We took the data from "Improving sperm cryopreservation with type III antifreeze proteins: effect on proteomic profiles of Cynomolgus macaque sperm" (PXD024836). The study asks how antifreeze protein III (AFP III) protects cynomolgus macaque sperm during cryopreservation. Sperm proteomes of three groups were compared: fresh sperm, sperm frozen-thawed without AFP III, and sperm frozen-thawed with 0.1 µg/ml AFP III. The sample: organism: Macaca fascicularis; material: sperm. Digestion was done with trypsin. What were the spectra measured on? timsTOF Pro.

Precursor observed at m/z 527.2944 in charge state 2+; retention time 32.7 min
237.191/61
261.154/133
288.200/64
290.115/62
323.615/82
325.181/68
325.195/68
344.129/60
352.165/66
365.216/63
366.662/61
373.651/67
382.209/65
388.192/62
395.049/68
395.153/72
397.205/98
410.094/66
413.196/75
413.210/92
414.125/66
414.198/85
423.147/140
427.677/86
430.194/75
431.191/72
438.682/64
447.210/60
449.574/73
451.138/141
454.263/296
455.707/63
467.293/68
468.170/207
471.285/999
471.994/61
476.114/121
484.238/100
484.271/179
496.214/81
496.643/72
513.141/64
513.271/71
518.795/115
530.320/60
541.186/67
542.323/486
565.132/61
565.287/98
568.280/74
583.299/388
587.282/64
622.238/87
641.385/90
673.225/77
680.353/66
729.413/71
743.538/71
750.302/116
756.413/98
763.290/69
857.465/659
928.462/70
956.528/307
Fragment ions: 261.154 = y2; 471.285 = y4; 542.323 = y5; 641.385 = y6; 756.413 = y7; 857.465 = y8; 956.528 = y9; 413.196 = b4; 583.299 = b6; 680.353 = b7; 454.263 = y4-NH3; 565.287 = b6-H2O; 325.181 = internal-PLN
Candidate: PVTDVAPLNK (high)
PTMs: none | Formula: C47H80N12O15 | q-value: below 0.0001 | Precursor neutral mass: 1052.574 Da | Specificity: one end was not made by the enzyme | Order taken from the database: N9-K10